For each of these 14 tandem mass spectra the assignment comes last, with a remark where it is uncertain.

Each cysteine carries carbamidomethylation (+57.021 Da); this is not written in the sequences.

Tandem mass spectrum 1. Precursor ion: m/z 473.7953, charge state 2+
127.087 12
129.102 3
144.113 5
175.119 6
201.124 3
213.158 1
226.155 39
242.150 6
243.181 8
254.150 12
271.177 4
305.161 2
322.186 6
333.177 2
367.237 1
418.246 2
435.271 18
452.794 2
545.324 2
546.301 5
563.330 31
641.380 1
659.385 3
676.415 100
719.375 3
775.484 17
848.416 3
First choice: KPGTKIFR (prob. 0.35)
Ions assigned:
127.087 12 unassigned
129.102 3 unassigned
144.113 5 unassigned
175.119 6 y1
201.124 3 unassigned
213.158 1 unassigned
226.155 39 b2
242.150 6 unassigned
243.181 8 unassigned
254.150 12 unassigned
271.177 4 unassigned
305.161 2 y2-NH3
322.186 6 y2
333.177 2 unassigned
367.237 1 unassigned
418.246 2 y3-NH3
435.271 18 y3
452.794 2 unassigned
545.324 2 unassigned
546.301 5 unassigned
563.330 31 unassigned
641.380 1 unassigned
659.385 3 unassigned
676.415 100 unassigned
719.375 3 unassigned
775.484 17 unassigned
848.416 3 unassigned

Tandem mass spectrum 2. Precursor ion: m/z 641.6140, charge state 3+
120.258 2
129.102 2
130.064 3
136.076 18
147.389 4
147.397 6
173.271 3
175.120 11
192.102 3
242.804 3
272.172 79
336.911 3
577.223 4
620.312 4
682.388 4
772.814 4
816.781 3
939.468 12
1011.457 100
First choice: not identified

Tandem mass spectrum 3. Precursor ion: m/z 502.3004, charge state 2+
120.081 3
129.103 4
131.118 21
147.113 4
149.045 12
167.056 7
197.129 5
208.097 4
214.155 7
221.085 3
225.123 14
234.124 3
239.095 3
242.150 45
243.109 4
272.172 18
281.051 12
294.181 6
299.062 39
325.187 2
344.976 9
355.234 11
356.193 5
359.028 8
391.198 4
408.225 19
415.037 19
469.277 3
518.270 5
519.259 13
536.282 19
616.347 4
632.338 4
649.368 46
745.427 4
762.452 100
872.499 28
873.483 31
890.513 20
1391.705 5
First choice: IQILQNFK (prob. 0.99)
Share of listed intensity explained: 65%; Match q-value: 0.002; Order not shown by the fragments: none
Ions assigned:
120.081 3 imm. F
129.103 4 y1-H2O
131.118 21 unassigned
147.113 4 y1
149.045 12 unassigned
167.056 7 unassigned
197.129 5 unassigned
208.097 4 unassigned
214.155 7 a2
221.085 3 unassigned
225.123 14 b2-NH3
234.124 3 unassigned
239.095 3 unassigned
242.150 45 b2
243.109 4 internal-QN
272.172 18 unassigned
281.051 12 unassigned
294.181 6 y2
299.062 39 unassigned
325.187 2 y5^2
344.976 9 unassigned
355.234 11 b3
356.193 5 internal-LQN
359.028 8 unassigned
391.198 4 y3-NH3
408.225 19 y3
415.037 19 unassigned
469.277 3 internal-ILQN
518.270 5 y4-H2O
519.259 13 y4-NH3
536.282 19 y4
616.347 4 unassigned
632.338 4 y5-NH3
649.368 46 y5
745.427 4 y6-NH3
762.452 100 y6
872.499 28 unassigned
873.483 31 y7-NH3
890.513 20 y7
1391.705 5 unassigned

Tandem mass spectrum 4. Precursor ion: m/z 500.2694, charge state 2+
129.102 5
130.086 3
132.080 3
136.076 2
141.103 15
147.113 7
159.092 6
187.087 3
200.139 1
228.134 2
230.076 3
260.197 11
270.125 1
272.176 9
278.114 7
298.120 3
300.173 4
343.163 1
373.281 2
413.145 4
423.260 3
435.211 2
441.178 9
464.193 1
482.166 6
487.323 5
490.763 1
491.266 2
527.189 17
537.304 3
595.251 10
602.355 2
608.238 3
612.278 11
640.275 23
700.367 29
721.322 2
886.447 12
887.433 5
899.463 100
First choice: LWYNYLK (prob. 0.75); or IWYNYIK (prob. 0.25)
These differ only by I and L, which have the same mass.
Ions assigned (top candidate):
129.102 5 y1-H2O
130.086 3 y1-NH3
132.080 3 unassigned
136.076 2 imm. Y
141.103 15 unassigned
147.113 7 y1
159.092 6 imm. W
187.087 3 unassigned
200.139 1 unassigned
228.134 2 unassigned
230.076 3 unassigned
260.197 11 y2
270.125 1 unassigned
272.176 9 a2
278.114 7 unassigned
298.120 3 unassigned
300.173 4 b2
343.163 1 unassigned
373.281 2 unassigned
413.145 4 unassigned
423.260 3 y3
435.211 2 y6-NH3^2
441.178 9 internal-YNY
464.193 1 internal-WYN
482.166 6 unassigned
487.323 5 unassigned
490.763 1 unassigned
491.266 2 parent-H2O^2
527.189 17 unassigned
537.304 3 y4
595.251 10 unassigned
602.355 2 unassigned
608.238 3 unassigned
612.278 11 unassigned
640.275 23 unassigned
700.367 29 y5
721.322 2 unassigned
886.447 12 y6
887.433 5 unassigned
899.463 100 unassigned

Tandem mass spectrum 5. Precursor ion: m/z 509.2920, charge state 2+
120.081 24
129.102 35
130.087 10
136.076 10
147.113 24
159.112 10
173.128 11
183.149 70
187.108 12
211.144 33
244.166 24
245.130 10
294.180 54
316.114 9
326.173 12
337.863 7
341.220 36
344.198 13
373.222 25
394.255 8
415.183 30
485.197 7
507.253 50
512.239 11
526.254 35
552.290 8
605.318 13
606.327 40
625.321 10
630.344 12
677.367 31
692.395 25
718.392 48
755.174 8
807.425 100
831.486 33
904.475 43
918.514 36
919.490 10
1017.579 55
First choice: none found

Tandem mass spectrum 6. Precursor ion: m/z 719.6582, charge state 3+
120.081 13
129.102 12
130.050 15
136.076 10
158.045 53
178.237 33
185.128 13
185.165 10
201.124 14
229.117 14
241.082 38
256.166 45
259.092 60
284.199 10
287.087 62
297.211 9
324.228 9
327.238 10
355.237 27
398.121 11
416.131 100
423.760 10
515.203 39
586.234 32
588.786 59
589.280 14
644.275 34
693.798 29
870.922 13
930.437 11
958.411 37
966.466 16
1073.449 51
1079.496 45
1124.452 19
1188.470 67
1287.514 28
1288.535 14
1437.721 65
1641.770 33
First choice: none found

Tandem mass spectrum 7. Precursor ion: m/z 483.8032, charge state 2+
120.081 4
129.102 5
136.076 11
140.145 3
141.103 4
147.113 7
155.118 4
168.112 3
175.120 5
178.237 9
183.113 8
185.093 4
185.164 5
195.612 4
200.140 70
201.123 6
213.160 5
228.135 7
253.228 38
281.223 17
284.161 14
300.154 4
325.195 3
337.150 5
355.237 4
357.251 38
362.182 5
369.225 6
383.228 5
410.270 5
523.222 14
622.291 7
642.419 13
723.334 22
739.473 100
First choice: NIPSVVPIK (prob. 0.65)
Ions assigned:
120.081 4 unassigned
129.102 5 y1-H2O
136.076 11 unassigned
140.145 3 unassigned
141.103 4 unassigned
147.113 7 y1
155.118 4 unassigned
168.112 3 unassigned
175.120 5 unassigned
178.237 9 unassigned
183.113 8 unassigned
185.093 4 internal-PS
185.164 5 unassigned
195.612 4 unassigned
200.140 70 a2
201.123 6 unassigned
213.160 5 unassigned
228.135 7 b2
253.228 38 unassigned
281.223 17 unassigned
284.161 14 internal-PSV
300.154 4 unassigned
325.195 3 unassigned
337.150 5 unassigned
355.237 4 unassigned
357.251 38 y3
362.182 5 unassigned
369.225 6 unassigned
383.228 5 internal-PSVV
410.270 5 unassigned
523.222 14 unassigned
622.291 7 unassigned
642.419 13 y6
723.334 22 unassigned
739.473 100 y7

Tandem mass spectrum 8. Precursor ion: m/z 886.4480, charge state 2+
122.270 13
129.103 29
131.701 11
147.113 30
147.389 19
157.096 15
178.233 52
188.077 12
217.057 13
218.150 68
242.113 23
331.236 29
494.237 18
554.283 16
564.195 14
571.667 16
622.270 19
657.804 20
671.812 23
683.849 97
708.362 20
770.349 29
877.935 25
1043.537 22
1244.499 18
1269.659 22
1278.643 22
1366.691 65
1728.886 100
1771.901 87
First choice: unidentified

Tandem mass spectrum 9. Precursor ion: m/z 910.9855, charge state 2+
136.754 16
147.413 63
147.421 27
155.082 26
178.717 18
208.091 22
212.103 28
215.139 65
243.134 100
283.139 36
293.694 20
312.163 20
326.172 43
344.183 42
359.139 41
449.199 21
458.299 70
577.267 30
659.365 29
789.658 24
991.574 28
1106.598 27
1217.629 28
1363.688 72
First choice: no confident match

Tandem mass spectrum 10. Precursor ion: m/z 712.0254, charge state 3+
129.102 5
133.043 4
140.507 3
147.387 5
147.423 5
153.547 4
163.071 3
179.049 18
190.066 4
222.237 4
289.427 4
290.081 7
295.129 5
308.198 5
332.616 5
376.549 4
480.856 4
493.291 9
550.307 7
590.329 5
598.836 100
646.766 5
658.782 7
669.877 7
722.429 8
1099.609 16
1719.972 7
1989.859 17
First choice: TKPRPAAPPPPLDLNSSSEC (prob. 0.60)
Ions assigned:
129.102 5 unassigned
133.043 4 imm. C(cam)
140.507 3 unassigned
147.387 5 unassigned
147.423 5 unassigned
153.547 4 unassigned
163.071 3 unassigned
179.049 18 y1
190.066 4 unassigned
222.237 4 unassigned
289.427 4 unassigned
290.081 7 y2-H2O
295.129 5 unassigned
308.198 5 unassigned
332.616 5 unassigned
376.549 4 unassigned
480.856 4 unassigned
493.291 9 unassigned
550.307 7 unassigned
590.329 5 unassigned
598.836 100 unassigned
646.766 5 unassigned
658.782 7 unassigned
669.877 7 b13^2
722.429 8 b7
1099.609 16 unassigned
1719.972 7 unassigned
1989.859 17 unassigned

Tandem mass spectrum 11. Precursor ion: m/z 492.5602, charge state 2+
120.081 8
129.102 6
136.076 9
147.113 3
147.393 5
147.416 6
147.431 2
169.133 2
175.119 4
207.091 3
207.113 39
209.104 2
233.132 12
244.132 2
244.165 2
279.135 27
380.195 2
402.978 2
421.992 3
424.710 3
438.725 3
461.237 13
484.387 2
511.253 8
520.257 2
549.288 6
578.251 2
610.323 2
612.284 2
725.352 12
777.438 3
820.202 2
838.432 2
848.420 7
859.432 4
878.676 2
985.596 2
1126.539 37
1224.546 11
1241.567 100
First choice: no reliable match

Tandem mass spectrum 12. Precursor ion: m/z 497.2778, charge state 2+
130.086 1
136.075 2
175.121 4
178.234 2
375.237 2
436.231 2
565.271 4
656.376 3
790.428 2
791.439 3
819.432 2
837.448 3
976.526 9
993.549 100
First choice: RLSEAVYR (prob. 0.80)
Ions assigned:
130.086 1 unassigned
136.075 2 imm. Y
175.121 4 y1
178.234 2 unassigned
375.237 2 unassigned
436.231 2 unassigned
565.271 4 unassigned
656.376 3 b6
790.428 2 unassigned
791.439 3 a7
819.432 2 b7
837.448 3 y7
976.526 9 unassigned
993.549 100 parent

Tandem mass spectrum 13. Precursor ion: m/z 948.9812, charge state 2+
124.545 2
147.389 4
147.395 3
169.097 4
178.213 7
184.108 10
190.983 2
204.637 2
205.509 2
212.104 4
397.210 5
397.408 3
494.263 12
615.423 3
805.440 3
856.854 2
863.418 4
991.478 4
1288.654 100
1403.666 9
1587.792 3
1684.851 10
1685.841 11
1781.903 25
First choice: not identified

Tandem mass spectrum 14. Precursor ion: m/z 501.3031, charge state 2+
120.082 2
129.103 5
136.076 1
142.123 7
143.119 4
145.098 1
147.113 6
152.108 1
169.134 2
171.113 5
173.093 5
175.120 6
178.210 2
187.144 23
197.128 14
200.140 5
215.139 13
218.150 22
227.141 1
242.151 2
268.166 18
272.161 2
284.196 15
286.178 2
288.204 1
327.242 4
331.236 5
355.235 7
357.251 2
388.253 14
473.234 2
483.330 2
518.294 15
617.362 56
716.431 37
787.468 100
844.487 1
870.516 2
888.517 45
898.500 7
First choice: ITAVVETLR (prob. 0.99)
Share of listed intensity explained: 75%; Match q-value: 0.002; Order not shown by the fragments: E6-T7
Ions assigned:
120.082 2 unassigned
129.103 5 unassigned
136.076 1 unassigned
142.123 7 unassigned
143.119 4 internal-AV-CO
145.098 1 internal-TA-CO
147.113 6 unassigned
152.108 1 unassigned
169.134 2 unassigned
171.113 5 internal-AV
173.093 5 internal-TA
175.120 6 y1
178.210 2 unassigned
187.144 23 a2
197.128 14 b2-H2O
200.140 5 unassigned
215.139 13 b2
218.150 22 unassigned
227.141 1 unassigned
242.151 2 unassigned
268.166 18 b3-H2O
272.161 2 internal-TAV
284.196 15 unassigned
286.178 2 b3
288.204 1 y2
327.242 4 unassigned
331.236 5 unassigned
355.235 7 unassigned
357.251 2 unassigned
388.253 14 unassigned
473.234 2 unassigned
483.330 2 unassigned
518.294 15 y4
617.362 56 y5
716.431 37 y6
787.468 100 y7
844.487 1 unassigned
870.516 2 unassigned
888.517 45 y8
898.500 7 unassigned

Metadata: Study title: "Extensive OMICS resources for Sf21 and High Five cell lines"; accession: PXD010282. The study's record names Spodoptera frugiperda and Trichoplusia ni. The proteins underwent trypsin digestion. Processing: isotope clusters collapsed and converted to charge 1; other peaks left as measured.